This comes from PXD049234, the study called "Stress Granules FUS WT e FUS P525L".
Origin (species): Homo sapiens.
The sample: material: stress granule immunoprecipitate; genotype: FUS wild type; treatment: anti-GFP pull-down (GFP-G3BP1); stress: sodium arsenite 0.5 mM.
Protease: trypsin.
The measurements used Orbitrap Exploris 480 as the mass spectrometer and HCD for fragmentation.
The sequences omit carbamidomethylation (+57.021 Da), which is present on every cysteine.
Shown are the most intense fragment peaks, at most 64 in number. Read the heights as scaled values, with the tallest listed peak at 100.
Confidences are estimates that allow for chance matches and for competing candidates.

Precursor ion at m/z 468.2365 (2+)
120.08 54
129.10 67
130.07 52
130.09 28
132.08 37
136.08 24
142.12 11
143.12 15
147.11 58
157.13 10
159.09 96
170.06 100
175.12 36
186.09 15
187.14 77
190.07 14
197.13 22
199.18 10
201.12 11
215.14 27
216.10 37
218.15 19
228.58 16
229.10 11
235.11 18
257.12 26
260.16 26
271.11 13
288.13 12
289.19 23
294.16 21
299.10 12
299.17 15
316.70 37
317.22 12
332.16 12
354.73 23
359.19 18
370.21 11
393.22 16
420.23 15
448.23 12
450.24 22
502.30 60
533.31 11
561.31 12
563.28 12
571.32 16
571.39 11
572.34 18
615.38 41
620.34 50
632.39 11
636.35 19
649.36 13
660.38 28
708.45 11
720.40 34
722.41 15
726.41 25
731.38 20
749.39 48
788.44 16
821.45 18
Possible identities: {"WESLMAAK": 0.99}
Modified residues: none; Formula: C42H66N10O12S; Calculated mass: 934.4582 Da; Explained intensity: 28%; Backbone bonds with an ion: 7 of 7; Protein: Centrosomal protein of 135 kDa (CEP135, Q66GS9); Location: 865-872; Order not fixed by the main ion series: none
Fragment assignments:
| m/z | ion |
|---|---|
| 129.10 | y1-H2O |
| 130.09 | y1-NH3 |
| 147.11 | y1 |
| 159.09 | immonium W |
| 201.12 | y2-NH3 |
| 218.15 | y2 |
| 288.13 | a2 |
| 289.19 | y3 |
| 332.16 | internal SLM |
| 420.23 | y4 |
| 533.31 | y5 |
| 620.34 | y6 |
| 731.38 | y7-H2O |
| 749.39 | y7 |